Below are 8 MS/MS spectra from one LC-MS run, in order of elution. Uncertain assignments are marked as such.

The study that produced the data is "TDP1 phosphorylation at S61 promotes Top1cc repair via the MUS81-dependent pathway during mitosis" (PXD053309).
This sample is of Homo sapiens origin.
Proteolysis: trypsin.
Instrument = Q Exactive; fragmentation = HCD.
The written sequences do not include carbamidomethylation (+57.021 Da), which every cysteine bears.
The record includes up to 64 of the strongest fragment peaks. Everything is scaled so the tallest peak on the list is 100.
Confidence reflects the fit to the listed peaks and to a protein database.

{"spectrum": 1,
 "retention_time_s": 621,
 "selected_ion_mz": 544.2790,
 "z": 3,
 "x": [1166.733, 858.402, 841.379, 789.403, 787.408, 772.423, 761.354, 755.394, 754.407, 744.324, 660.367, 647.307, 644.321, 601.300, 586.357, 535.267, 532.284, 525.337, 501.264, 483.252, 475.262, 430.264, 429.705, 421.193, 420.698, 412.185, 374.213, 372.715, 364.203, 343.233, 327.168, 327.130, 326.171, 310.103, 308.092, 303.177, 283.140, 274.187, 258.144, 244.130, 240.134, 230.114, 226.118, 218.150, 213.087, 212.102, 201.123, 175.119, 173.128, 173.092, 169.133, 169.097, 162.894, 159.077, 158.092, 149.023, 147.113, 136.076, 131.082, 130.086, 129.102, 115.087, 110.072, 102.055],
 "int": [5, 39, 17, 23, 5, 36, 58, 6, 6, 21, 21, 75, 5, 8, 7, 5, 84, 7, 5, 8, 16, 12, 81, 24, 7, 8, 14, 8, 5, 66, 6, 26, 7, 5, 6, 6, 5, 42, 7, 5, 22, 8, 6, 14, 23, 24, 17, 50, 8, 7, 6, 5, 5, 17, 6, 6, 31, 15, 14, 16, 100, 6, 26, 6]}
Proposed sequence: KEKDISAPNDGTAQR picked at isotope +1 (99%)
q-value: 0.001
Annotation: [(175.12, "y1"), (303.18, "y2"), (374.21, "y3"), (475.26, "y4"), (532.28, "y5"), (647.31, "y6"), (761.35, "y7"), (858.40, "y8"), (429.71, "y8++"), (258.14, "b2"), (501.26, "b4"), (772.42, "b7"), (158.09, "y1-NH3"), (744.32, "y7-NH3"), (841.38, "y8-NH3"), (420.70, "y8-H2O++"), (421.19, "y8-NH3++"), (240.13, "b2-H2O"), (483.25, "b4-H2O"), (754.41, "b7-H2O"), (755.39, "b7-NH3"), (131.08, "internal SA-CO"), (159.08, "internal SA"), (169.10, "internal AP"), (173.09, "internal TA"), (173.13, "internal IS-CO"), (201.12, "internal IS"), (212.10, "internal PN"), (230.11, "internal GTA"), (244.13, "internal KD"), (283.14, "internal APN"), (327.13, "internal PND"), (102.06, "imm(E)")]

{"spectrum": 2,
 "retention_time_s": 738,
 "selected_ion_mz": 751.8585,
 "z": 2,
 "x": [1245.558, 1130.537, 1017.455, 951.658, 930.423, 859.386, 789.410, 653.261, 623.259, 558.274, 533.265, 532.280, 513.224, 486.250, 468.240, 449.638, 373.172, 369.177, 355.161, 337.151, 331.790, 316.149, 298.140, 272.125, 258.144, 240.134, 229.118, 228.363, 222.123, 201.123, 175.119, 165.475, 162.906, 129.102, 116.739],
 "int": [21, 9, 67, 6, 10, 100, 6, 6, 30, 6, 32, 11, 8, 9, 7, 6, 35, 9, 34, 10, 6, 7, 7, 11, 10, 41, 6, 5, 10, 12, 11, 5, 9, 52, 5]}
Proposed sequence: EKDISAPNDGTAQ[Deamidated]R (85%) or EKDISAPN[Deamidated]DGTAQR (5%)
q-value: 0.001
Annotation (best match): [(175.12, "y1"), (533.27, "y5"), (859.39, "y8"), (930.42, "y9"), (1017.46, "y10"), (1130.54, "y11"), (1245.56, "y12"), (258.14, "b2"), (373.17, "b3"), (486.25, "b4"), (240.13, "b2-H2O"), (355.16, "b3-H2O"), (468.24, "b4-H2O"), (201.12, "internal IS"), (229.12, "internal DI"), (298.14, "internal DIS-H2O"), (316.15, "internal DIS")]

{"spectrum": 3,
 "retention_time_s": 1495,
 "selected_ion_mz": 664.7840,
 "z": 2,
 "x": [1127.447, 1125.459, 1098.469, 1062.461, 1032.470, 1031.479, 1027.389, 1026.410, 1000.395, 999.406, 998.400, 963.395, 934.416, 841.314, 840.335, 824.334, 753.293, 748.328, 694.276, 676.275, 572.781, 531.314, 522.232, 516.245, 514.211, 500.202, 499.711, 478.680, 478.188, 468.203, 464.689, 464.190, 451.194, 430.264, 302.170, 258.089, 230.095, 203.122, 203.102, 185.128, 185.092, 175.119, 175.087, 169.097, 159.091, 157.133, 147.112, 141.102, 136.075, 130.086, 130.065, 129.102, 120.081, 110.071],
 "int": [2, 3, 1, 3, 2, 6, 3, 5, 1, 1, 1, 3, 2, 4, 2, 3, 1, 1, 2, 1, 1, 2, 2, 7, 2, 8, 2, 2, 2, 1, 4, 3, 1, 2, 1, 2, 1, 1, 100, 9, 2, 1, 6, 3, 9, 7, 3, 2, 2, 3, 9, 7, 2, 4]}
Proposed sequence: APDTHGN[Deamidated]M[Oxidation]WVPS (95%)
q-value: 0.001
Annotation: [(203.10, "y2"), (302.17, "y3"), (169.10, "b2"), (522.23, "b5"), (694.28, "b7"), (841.31, "b8"), (1027.39, "b9"), (185.09, "y2-H2O"), (464.19, "y8-NH3++"), (514.21, "y9-H2O++"), (676.28, "b7-H2O"), (963.40, "b9-CH4SO"), (1062.46, "b10-CH4SO"), (141.10, "a2"), (451.19, "internal PDTH"), (110.07, "imm(H)"), (159.09, "imm(W)")]

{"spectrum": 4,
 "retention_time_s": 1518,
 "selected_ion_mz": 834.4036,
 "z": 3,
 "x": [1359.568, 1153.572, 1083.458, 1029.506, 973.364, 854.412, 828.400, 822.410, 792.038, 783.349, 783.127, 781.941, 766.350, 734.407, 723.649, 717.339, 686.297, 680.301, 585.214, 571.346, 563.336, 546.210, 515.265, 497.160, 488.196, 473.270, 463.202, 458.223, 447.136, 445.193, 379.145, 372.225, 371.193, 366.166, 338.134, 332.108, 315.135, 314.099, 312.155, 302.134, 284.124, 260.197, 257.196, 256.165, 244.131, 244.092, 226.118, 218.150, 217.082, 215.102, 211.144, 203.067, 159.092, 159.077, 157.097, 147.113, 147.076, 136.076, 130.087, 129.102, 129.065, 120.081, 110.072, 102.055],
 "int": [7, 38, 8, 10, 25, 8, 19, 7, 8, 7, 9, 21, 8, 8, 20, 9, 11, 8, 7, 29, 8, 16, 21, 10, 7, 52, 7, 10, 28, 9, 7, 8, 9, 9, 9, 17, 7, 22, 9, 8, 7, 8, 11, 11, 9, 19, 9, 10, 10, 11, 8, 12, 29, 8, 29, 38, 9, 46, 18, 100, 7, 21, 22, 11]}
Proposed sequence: KKDQ[Deamidated]VTAQEIFQDNHEDGPTAK picked at isotope +1 (35%) or KKDQVTAQEIFQ[Deamidated]DNHEDGPTAK picked at isotope +1 (15%) or KKDQVTAQ[Deamidated]EIFQ[Deamidated]DNHEDGPTAK (15%) or KKDQ[Deamidated]VTAQEIFQ[Deamidated]DNHEDGPTAK (10%) or none of these (25%)
Annotation (best match): [(147.11, "y1"), (218.15, "y2"), (473.27, "y5"), (717.34, "y7"), (854.41, "y8"), (1083.46, "y10"), (257.20, "b2"), (129.10, "b2++"), (372.23, "b3"), (1029.51, "b9"), (515.27, "b9++"), (130.09, "y1-NH3"), (828.40, "p-NH3+++"), (371.19, "internal QEI"), (445.19, "internal DQ[Deamidated]VT"), (102.06, "imm(E)"), (110.07, "imm(H)"), (120.08, "imm(F)")]

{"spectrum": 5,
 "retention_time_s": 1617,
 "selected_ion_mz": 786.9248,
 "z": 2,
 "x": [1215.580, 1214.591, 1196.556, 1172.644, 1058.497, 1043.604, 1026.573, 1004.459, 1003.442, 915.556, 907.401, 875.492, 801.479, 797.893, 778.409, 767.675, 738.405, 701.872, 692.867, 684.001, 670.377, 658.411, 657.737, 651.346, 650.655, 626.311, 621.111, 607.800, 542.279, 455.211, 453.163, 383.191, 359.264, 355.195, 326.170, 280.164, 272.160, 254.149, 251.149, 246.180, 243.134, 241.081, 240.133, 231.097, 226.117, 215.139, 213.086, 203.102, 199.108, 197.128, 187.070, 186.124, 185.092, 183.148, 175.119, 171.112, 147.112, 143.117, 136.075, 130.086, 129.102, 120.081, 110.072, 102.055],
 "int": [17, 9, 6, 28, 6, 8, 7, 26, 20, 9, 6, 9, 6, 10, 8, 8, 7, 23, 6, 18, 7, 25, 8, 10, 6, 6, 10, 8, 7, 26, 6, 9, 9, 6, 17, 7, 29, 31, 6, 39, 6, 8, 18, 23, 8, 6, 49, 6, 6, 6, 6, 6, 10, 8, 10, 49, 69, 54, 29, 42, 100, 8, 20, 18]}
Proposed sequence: GITEQ[Deamidated]QKEGLEIVK (95%)
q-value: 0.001
Annotation: [(147.11, "y1"), (246.18, "y2"), (359.26, "y3"), (658.41, "y6"), (915.56, "y8"), (1043.60, "y9"), (1172.64, "y10"), (651.35, "y11++"), (701.87, "y12++"), (171.11, "b2"), (272.16, "b3"), (1214.59, "b11"), (607.80, "b11++"), (129.10, "y1-H2O"), (130.09, "y1-NH3"), (1026.57, "y9-NH3"), (692.87, "y12-H2O++"), (254.15, "b3-H2O"), (383.19, "b4-H2O"), (143.12, "a2"), (778.41, "p-NH3++"), (187.07, "internal EG"), (197.13, "internal IT-H2O"), (203.10, "internal TE-CO"), (213.09, "internal TE-H2O"), (215.14, "internal IT"), (231.10, "internal TE"), (243.13, "internal LE"), (102.06, "imm(E)")]

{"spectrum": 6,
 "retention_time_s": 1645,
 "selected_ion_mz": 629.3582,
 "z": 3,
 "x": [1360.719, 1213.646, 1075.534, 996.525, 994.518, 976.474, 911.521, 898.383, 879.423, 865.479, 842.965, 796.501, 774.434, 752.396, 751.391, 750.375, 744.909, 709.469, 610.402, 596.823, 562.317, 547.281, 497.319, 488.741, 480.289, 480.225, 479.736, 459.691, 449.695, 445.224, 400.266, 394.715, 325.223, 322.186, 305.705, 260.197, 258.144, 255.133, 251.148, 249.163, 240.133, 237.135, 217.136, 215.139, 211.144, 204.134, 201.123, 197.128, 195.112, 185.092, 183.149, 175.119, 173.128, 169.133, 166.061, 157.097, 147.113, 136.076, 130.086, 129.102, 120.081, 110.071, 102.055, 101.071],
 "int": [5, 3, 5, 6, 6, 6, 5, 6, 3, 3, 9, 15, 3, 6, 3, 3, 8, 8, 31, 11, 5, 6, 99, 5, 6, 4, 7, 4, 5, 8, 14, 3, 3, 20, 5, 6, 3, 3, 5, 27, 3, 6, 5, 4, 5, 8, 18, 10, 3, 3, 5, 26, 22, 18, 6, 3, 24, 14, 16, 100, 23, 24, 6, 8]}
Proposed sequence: ISPVKFSNTDSVLPPKR picked at isotope +1 (99%)
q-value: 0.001
Annotation: [(175.12, "y1"), (400.27, "y3"), (497.32, "y4"), (249.16, "y4++"), (610.40, "y5"), (305.71, "y5++"), (709.47, "y6"), (796.50, "y7"), (911.52, "y8"), (1213.65, "y11"), (1360.72, "y12"), (744.91, "y13++"), (842.97, "y15++"), (562.32, "y15+++"), (201.12, "b2"), (480.29, "y4-NH3"), (173.13, "a2"), (157.10, "internal SP-CO"), (169.13, "internal PV-CO"), (183.15, "internal LP-CO"), (185.09, "internal SP"), (195.11, "internal PP"), (197.13, "internal PV"), (211.14, "internal LP"), (325.22, "internal PVK"), (120.08, "imm(F)")]

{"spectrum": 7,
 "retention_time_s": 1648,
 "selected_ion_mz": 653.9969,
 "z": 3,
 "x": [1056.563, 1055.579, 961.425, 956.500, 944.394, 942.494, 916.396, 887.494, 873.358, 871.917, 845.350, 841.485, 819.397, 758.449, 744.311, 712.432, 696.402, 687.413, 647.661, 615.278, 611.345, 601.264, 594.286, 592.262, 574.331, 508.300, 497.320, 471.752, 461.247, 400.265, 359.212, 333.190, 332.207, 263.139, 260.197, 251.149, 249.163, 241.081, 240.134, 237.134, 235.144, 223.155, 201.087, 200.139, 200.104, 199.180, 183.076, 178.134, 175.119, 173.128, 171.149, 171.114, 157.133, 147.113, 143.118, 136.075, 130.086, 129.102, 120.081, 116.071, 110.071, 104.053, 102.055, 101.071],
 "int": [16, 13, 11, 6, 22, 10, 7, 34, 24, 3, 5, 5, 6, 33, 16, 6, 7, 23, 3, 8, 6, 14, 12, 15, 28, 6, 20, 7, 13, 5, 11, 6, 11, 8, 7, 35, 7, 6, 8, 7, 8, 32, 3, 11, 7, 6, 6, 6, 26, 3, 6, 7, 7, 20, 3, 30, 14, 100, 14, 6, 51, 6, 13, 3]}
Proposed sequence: ERQ[Deamidated]EAEEAKEALLQASR picked at isotope +1 (30%) or none of these (70%)
Annotation: [(175.12, "y1"), (333.19, "y3"), (461.25, "y4"), (574.33, "y5"), (687.41, "y6"), (758.45, "y7"), (887.49, "y8"), (508.30, "y9++"), (615.28, "b5"), (744.31, "b6"), (873.36, "b7"), (944.39, "b8"), (601.26, "b10++"), (592.26, "b10-H2O++"), (102.06, "a1"), (916.40, "a8"), (647.66, "p-H2O+++"), (101.07, "imm(Q)")]

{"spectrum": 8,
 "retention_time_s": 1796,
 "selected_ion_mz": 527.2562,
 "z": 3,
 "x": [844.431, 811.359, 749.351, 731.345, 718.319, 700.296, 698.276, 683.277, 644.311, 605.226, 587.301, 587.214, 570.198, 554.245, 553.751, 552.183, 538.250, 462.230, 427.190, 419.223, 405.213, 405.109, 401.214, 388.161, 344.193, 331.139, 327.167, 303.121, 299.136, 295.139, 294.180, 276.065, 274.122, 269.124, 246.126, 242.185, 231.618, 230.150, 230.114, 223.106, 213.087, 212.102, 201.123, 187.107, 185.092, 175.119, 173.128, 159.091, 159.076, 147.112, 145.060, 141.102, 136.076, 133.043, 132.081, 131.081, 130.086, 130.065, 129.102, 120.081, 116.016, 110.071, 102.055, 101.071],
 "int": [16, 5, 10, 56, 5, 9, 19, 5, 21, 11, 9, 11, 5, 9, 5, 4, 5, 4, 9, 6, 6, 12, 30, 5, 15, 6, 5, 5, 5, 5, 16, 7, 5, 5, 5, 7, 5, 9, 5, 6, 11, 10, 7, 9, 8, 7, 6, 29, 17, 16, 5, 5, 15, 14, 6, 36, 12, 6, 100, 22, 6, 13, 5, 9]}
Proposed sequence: SAGTQCLISGWGNTK (90%)
Annotation: [(147.11, "y1"), (419.22, "y4"), (749.35, "y7"), (159.08, "b2"), (605.23, "b6"), (718.32, "b7"), (129.10, "y1-H2O"), (130.09, "y1-NH3"), (230.15, "y2-H2O"), (344.19, "y3-H2O"), (401.21, "y4-H2O"), (587.30, "y5-H2O"), (644.31, "y6-H2O"), (731.35, "y7-H2O"), (844.43, "y8-H2O"), (299.14, "b4-H2O"), (427.19, "b5-H2O"), (587.21, "b6-H2O"), (700.30, "b7-H2O"), (131.08, "a2"), (145.06, "internal SG"), (173.13, "internal IS-CO"), (201.12, "internal IS"), (212.10, "internal TQ-H2O"), (230.11, "internal TQ"), (246.13, "internal CL-CO"), (274.12, "internal CL"), (331.14, "internal SGW"), (388.16, "internal SGWG"), (101.07, "imm(Q)"), (133.04, "imm(C(cam))"), (159.09, "imm(W)")]